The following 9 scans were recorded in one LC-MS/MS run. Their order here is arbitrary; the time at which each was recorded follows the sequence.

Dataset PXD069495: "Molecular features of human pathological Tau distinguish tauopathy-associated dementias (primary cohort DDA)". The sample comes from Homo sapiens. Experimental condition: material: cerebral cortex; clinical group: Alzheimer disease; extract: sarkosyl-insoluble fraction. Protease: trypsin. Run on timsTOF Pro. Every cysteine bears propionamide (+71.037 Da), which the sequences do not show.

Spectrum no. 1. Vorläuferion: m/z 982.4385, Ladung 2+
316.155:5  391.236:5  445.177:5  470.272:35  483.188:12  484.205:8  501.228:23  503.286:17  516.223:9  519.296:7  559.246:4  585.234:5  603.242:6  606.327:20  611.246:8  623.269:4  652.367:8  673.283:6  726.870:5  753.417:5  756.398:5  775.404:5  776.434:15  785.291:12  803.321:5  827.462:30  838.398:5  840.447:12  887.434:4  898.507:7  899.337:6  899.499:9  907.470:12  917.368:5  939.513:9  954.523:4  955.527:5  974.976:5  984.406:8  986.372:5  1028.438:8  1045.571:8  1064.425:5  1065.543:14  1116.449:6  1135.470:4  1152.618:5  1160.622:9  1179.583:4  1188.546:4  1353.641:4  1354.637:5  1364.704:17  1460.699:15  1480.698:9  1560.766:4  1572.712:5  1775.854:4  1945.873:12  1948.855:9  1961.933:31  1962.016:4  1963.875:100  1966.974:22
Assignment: FGDYQCNSAMGISQMLK - confident, 99%
Ion assignments: 391.24 (y3), 519.30 (y4), 606.33 (y5), 776.43 (y7), 907.47 (y8), 1065.54 (y10), 1179.58 (y11), 1353.64 (y12), 483.19 (b4), 611.25 (b5), 785.29 (b6), 899.34 (b7), 986.37 (b8), 1963.88 (precursor), 1354.64 (y12 13C)
tR = 72.1 min

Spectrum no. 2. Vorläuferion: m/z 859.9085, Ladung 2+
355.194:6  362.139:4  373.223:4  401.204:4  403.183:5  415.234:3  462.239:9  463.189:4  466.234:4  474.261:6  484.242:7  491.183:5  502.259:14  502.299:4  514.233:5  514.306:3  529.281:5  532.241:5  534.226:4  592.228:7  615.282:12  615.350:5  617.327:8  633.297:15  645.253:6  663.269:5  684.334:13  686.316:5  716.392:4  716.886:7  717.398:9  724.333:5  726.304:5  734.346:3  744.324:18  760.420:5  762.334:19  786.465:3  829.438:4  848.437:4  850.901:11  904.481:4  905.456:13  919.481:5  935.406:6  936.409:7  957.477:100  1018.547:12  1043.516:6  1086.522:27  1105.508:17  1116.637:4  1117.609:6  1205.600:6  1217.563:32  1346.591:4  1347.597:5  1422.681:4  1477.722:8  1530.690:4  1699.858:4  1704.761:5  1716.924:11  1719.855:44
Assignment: VATTEMEPGWDDLVR - confident, 99%
Ion assignments: 502.30 (y4), 617.33 (y5), 957.48 (y8), 1086.52 (y9), 1217.56 (y10), 1346.59 (y11), 724.33 (y12++), 502.26 (b5), 633.30 (b6), 762.33 (b7), 1530.69 (y13-H2O), 355.19 (b4-H2O), 484.24 (b5-H2O), 615.28 (b6-H2O), 744.32 (b7-H2O), 850.90 (precursor-H2O++), 362.14 (internal-TEM), 403.18 (internal-ATTE), 463.19 (internal-TTEM), 491.18 (internal-TEME), 1347.60 (y11 13C)
Likely interfering peptide: TPVGFIGLGNMGNPM(ox)AK/2 at m/z 860.44, with 462.24 (y4), 615.35 (b6), 935.41 (y9), 1105.51 (y11), 1422.68 (y14)
tR = 69.8 min

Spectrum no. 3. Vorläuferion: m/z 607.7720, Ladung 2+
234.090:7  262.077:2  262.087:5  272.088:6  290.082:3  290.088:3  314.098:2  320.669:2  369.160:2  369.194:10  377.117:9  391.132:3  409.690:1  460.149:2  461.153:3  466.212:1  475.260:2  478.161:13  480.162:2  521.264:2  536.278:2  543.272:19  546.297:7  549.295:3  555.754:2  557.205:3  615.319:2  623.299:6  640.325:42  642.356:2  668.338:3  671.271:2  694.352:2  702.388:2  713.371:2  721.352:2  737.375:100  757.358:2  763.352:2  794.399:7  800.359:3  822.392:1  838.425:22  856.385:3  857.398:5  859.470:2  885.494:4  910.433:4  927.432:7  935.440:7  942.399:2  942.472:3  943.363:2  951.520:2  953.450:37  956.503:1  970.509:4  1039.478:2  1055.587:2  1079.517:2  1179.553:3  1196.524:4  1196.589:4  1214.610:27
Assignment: SCDTPPPCPR - confident, 99%
Ion assignments: 543.27 (y4), 640.33 (y5), 320.67 (y5++), 737.38 (y6), 369.19 (y6++), 838.43 (y7), 953.45 (y8), 262.09 (b2), 377.12 (b3), 478.16 (b4), 943.36 (b8), 623.30 (y5-NH3), 935.44 (y8-H2O), 460.15 (b4-H2O), 557.21 (b5-H2O), 234.09 (a2), 290.08 (internal-CD), 369.16 (internal-PPC), 391.13 (internal-CDT), 466.21 (internal-PPPC)
tR = 19.0 min

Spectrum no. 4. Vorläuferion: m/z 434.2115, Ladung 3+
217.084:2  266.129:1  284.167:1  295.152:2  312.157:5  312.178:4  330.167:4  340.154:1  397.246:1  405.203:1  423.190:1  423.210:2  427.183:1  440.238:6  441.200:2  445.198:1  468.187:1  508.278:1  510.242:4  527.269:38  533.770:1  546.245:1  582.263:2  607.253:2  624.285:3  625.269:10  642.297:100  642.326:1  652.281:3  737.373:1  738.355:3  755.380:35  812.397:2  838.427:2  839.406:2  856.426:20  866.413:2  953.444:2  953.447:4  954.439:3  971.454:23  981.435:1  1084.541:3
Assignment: SELDTIDSQHR - confident, 99%
Ion assignments: 312.18 (y2), 440.24 (y3), 527.27 (y4), 642.30 (y5), 755.38 (y6), 856.43 (y7), 971.45 (y8), 1084.54 (y9), 217.08 (b2), 330.17 (b3), 445.20 (b4), 546.25 (b5), 295.15 (y2-NH3), 423.21 (y3-NH3), 510.24 (y4-NH3), 624.29 (y5-H2O), 625.27 (y5-NH3), 737.37 (y6-H2O), 738.36 (y6-NH3), 838.43 (y7-H2O), 839.41 (y7-NH3), 953.44 (y8-H2O), 954.44 (y8-NH3), 533.77 (y9-H2O++), 312.16 (b3-H2O), 427.18 (b4-H2O), 468.19 (internal-DSQH)
tR = 24.0 min

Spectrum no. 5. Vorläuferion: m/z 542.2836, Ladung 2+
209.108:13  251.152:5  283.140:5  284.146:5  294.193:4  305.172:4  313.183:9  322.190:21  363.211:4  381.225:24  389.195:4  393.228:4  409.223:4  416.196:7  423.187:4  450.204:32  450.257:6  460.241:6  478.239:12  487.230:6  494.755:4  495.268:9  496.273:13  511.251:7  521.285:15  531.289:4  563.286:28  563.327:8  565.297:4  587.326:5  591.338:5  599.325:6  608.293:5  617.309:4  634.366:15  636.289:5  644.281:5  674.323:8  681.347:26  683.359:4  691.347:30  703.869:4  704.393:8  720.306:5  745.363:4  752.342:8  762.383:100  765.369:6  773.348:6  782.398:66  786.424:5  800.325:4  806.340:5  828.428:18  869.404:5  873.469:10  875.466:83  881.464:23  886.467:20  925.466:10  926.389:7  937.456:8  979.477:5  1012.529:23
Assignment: AHIAQLCEK - confident, 99%
Ion assignments: 450.20 (y3), 563.29 (y4), 691.35 (y5), 762.38 (y6), 875.47 (y7), 1012.53 (y8), 322.19 (b3), 393.23 (b4), 521.29 (b5), 634.37 (b6), 937.46 (b8), 674.32 (y5-NH3), 745.36 (y6-NH3), 294.19 (a3), 251.15 (internal-HI), 416.20 (internal-QLC)
tR = 13.4 min

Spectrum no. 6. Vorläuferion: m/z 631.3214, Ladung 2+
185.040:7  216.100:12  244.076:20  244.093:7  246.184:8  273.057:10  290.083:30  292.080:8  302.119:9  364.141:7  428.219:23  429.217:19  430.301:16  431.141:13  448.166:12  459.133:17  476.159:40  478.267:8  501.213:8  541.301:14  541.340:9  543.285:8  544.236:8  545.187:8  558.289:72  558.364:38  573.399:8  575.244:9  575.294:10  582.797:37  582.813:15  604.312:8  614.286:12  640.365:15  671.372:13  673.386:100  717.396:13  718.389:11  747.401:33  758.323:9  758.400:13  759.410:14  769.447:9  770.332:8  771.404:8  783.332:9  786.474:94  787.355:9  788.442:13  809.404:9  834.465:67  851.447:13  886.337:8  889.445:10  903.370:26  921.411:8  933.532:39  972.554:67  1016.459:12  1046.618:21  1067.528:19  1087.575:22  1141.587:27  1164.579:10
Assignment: CDWIDQAIVK - confident, 99%
Ion assignments: 246.18 (y2), 430.30 (y4), 558.36 (y5), 673.39 (y6), 786.47 (y7), 972.55 (y8), 1087.58 (y9), 290.08 (b2), 476.16 (b3), 903.37 (b7), 1016.46 (b8), 541.34 (y5-NH3), 769.45 (y7-NH3), 478.27 (y8-NH3++), 886.34 (b7-NH3), 448.17 (a3)
tR = 63.9 min

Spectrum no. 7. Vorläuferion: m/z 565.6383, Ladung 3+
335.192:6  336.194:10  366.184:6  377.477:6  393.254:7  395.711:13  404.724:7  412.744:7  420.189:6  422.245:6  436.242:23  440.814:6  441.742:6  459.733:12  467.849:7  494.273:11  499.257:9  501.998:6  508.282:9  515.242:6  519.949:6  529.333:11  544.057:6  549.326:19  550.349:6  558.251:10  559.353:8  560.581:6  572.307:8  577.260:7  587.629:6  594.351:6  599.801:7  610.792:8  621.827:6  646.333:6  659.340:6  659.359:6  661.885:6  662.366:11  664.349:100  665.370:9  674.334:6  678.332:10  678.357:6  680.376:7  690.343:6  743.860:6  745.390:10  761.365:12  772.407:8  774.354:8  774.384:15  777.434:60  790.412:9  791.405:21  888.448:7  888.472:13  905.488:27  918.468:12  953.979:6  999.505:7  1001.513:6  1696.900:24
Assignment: LKEQYQQLDITSTK - confident, 99%
Ion assignments: 335.19 (y3), 436.24 (y4), 549.33 (y5), 664.35 (y6), 777.43 (y7), 905.49 (y8), 791.41 (y13++), 790.41 (b6), 395.71 (b6++), 918.47 (b7), 459.73 (b7++), 646.33 (y6-H2O), 888.47 (y8-NH3), 508.28 (y9-H2O++), 772.41 (b6-H2O), 621.83 (b10-NH3++), 420.19 (internal-QYQ)
tR = 38.0 min

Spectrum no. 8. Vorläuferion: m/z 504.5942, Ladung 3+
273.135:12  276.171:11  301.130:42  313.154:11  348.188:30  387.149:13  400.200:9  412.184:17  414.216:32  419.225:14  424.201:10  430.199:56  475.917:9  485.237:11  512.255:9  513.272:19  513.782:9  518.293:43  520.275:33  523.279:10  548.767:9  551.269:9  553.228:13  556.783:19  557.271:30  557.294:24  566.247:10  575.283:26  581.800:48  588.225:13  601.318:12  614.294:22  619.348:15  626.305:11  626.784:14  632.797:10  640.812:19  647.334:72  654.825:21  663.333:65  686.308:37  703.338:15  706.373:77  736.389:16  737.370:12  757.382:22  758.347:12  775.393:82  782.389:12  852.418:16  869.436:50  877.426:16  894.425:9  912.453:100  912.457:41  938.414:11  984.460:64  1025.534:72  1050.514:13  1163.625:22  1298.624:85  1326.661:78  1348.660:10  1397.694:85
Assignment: SVYHLHQEEITR - confident, 99%
Ion assignments: 518.29 (y4), 647.33 (y5), 775.39 (y6), 912.45 (y7), 1025.53 (y8), 513.27 (y8++), 581.80 (y9++), 663.33 (y10++), 737.37 (b6), 757.38 (y6-H2O), 654.83 (y10-NH3++), 387.15 (internal-QEE), 400.20 (internal-VYH), 414.22 (internal-YHL), 551.27 (internal-YHLH)
Likely interfering peptide: IVADKDYSVTANSK/3 at m/z 504.27, with 348.19 (y3), 419.23 (y4), 520.28 (y5), 706.37 (y7), 869.44 (y8), 984.46 (y9), 1298.62 (y12), 1397.69 (y13)
tR = 23.3 min

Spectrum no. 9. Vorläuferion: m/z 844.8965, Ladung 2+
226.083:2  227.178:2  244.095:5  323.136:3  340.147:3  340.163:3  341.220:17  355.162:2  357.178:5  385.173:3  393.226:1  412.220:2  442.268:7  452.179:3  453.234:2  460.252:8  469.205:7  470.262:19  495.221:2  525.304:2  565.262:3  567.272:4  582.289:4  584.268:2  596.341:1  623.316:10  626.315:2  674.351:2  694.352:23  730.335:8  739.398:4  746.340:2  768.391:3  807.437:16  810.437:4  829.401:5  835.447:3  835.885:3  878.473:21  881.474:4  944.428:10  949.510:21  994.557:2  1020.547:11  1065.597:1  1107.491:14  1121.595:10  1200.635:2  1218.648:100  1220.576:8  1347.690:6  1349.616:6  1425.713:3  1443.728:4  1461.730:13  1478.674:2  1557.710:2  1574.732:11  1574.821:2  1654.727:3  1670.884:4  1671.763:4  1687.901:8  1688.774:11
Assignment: NPQELYDVYCFAR - confident, 99%
Ion assignments: 393.23 (y3), 567.27 (y4), 730.34 (y5), 829.40 (y6), 944.43 (y7), 1107.49 (y8), 1220.58 (y9), 1349.62 (y10), 1574.73 (y12), 340.16 (b3), 469.21 (b4), 582.29 (b5), 1557.71 (y12-NH3), 323.14 (b3-NH3), 452.18 (b4-NH3), 565.26 (b5-NH3), 835.89 (precursor-H2O++), 1688.77 (precursor)
tR = 70.9 min